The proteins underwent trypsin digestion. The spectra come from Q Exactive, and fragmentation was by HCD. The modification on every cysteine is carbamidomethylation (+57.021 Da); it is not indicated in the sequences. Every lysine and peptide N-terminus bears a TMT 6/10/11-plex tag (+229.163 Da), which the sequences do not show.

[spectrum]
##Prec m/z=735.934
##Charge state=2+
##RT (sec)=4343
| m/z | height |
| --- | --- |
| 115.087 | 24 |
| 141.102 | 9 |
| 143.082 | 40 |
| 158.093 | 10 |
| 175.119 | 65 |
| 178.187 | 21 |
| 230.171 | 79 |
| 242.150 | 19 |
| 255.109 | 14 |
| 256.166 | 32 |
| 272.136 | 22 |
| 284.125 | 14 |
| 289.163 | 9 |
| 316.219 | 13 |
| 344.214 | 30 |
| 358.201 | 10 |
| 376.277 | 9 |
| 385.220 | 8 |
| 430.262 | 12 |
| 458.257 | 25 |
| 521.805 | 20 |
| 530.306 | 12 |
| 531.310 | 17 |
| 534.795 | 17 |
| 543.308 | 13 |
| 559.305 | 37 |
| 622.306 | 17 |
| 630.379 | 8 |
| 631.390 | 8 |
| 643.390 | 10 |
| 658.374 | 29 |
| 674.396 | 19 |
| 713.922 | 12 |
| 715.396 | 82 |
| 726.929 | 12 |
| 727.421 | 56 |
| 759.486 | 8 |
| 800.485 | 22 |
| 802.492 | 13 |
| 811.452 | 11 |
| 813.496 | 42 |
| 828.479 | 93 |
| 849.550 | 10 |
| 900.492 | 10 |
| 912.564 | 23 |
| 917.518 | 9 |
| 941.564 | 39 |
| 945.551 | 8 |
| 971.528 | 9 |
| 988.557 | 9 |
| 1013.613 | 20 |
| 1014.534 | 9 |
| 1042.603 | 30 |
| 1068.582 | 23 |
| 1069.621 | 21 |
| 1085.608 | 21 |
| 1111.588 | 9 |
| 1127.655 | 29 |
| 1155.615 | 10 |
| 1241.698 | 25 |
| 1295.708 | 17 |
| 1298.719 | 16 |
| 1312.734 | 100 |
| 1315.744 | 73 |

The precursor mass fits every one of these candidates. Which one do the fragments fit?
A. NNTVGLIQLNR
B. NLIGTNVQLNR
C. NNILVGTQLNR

Choose A, NNTVGLIQLNR. The b and y ions that match come to 16 for A, 7 for B and 9 for C.

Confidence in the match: 0.99
Matched peaks: 158.093 -> y1-NH3 | 175.119 -> y1 | 230.171 -> whole tag | 242.150 -> internal IQ | 272.136 -> y2-NH3 | 289.163 -> y2 | 316.219 -> a1 | 344.214 -> b1 | 385.220 -> y3-NH3 | 430.262 -> a2 | 458.257 -> b2 | 530.306 -> y4 | 531.310 -> a3 | 559.305 -> b3 | 630.379 -> a4 | 643.390 -> y5 | 658.374 -> b4 | 715.396 -> b5 | 726.929 -> precursor-H2O^2+ | 727.421 -> precursor-NH3^2+ | 800.485 -> a6 | 811.452 -> b6-NH3 | 813.496 -> y7 | 828.479 -> b6 | 912.564 -> y8 | 941.564 -> b7 | 1013.613 -> y9 | 1069.621 -> b8 | 1127.655 -> y10